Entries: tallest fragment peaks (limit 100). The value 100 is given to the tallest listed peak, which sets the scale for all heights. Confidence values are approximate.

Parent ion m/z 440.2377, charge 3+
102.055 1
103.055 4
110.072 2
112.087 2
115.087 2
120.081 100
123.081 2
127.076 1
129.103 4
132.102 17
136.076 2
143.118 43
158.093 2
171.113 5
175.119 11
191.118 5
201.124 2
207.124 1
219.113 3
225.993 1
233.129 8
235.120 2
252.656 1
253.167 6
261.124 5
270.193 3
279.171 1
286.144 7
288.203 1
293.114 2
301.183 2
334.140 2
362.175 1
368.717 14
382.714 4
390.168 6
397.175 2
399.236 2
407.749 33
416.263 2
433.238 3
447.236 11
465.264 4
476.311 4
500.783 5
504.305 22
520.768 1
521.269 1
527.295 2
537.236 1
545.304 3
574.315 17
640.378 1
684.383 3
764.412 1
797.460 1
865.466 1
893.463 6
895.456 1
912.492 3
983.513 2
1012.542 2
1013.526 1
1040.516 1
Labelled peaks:
| m/z | ion |
|---|---|
| 102.055 | immonium E |
| 110.072 | immonium H |
| 112.087 | immonium R-NH3 |
| 120.081 | immonium F |
| 132.102 | y1 |
| 136.076 | immonium Y |
| 175.119 | b3-H2O²⁺ |
| 207.124 | internal PH-CO |
| 233.129 | internal PY-CO |
| 235.120 | internal PH |
| 252.656 | b4²⁺ |
| 253.167 | b2-NH3 |
| 261.124 | internal PY |
| 270.193 | b2 |
| 279.171 | y2 |
| 293.114 | internal YE |
| 301.183 | b5²⁺ |
| 382.714 | b6²⁺ |
| 390.168 | internal PYE |
| 447.236 | b7²⁺ |
| 476.311 | a4 |
| 504.305 | b4 |
| 520.768 | b8²⁺ |
| 521.269 | b8²⁺ iso1 |
| 537.236 | internal PYEF |
| 865.466 | a7 |
| 893.463 | b7 |
Putative IDs:
1. LRPHPYEFFL (99%)
Molecular formula: C66H91N15O14; Precursor error: +3.2 ppm; Taxon: Nitrospira moscoviensis; Measured neutral mass: 1317.691 Da

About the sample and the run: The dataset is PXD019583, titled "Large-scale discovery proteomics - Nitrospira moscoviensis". Sample species: Nitrospira moscoviensis. Sample conditions: strain: M-1; genome: NZ_CP011801.1; material: cells; medium: NOB mineral salts medium with nitrite; setting: membrane bioreactor, steady state; extract: membrane protein fraction (DDM solubilised). Proteins were subjected to digestion with trypsin. These spectra were measured on Q Exactive.